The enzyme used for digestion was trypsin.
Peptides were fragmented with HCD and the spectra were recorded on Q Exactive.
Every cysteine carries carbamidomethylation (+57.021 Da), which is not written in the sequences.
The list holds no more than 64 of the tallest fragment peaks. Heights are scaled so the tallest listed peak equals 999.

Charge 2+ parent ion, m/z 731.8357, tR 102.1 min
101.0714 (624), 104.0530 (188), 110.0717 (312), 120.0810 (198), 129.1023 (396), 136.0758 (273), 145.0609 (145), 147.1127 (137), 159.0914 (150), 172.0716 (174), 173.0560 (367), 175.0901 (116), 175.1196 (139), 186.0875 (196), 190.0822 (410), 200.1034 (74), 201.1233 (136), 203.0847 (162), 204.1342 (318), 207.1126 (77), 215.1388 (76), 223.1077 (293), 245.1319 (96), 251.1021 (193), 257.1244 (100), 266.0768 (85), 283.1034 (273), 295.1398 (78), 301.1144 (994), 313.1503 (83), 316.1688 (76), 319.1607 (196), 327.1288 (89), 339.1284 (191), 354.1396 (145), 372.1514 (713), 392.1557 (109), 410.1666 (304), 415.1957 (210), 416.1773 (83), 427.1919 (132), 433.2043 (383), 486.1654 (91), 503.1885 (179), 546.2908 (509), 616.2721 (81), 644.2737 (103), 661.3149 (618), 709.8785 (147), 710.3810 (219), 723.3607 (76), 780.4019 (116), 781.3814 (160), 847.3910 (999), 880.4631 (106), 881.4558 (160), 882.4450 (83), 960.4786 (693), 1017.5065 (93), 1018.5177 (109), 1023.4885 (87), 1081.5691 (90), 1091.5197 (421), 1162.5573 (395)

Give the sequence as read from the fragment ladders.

With a charge of 2+, the precursor at m/z 731.8357 amounts to 1461.657 Da as a neutral molecule.

Here is the y series, read from the C-terminus and starting from water plus a proton (19.018):
y1 147.1127: +128.0949 = K
y2 204.1342: +57.0215 = G
y3 319.1607: +115.0265 = D
y4 433.2043: +114.0436 = N
y5 546.2908: +113.0865 = L/I
y6 661.3149: +115.0241 = D
y7 847.3910: +186.0761 = W
y8 960.4786: +113.0876 = L/I
y9 1091.5197: +131.0411 = M
y10 1162.5573: +71.0376 = A
Last y -> MH+ (whole peptide): 300.11 = a gap consistent with H + Y, or N + W

We read the b series from the N-terminus, starting from a proton (1.007):
b2 173.0560: +172.0487 = a gap consistent with D + G
b3 301.1144: +128.0584 = Q
b4 372.1514: +71.0370 = A
b5 503.1885: +131.0371 = M
b6 616.2721: +113.0836 = L/I

Reading, N- to C-terminus: [172.0487]QAMLWDLNDGK (unresolved stretches are given as masses). Each L may be isoleucine.

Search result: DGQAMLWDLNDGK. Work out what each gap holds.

DG accounts for the 172.0487 gap (calc. 172.048).
The peptide's calculated mass is 1461.656 Da.

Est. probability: 0.99
Ion assignments: 147.1127 -> y1; 204.1342 -> y2; 319.1607 -> y3; 433.2043 -> y4; 546.2908 -> y5; 661.3149 -> y6; 847.3910 -> y7; 960.4786 -> y8; 1091.5197 -> y9; 1162.5573 -> y10; 173.0560 -> b2; 301.1144 -> b3; 372.1514 -> b4; 503.1885 -> b5; 616.2721 -> b6; 129.1023 -> y1-H2O; 415.1957 -> y4-H2O; 416.1773 -> y4-NH3; 283.1034 -> b3-H2O; 354.1396 -> b4-H2O; 486.1654 -> b5-NH3; 145.0609 -> a2; 175.0901 -> AM-CO internal; 186.0875 -> GQ internal; 200.1034 -> QA internal; 203.0847 -> AM internal; 245.1319 -> ML internal; 257.1244 -> GQA internal; 316.1688 -> AML internal; 101.0714 -> imm Q; 104.0530 -> imm M; 159.0914 -> imm W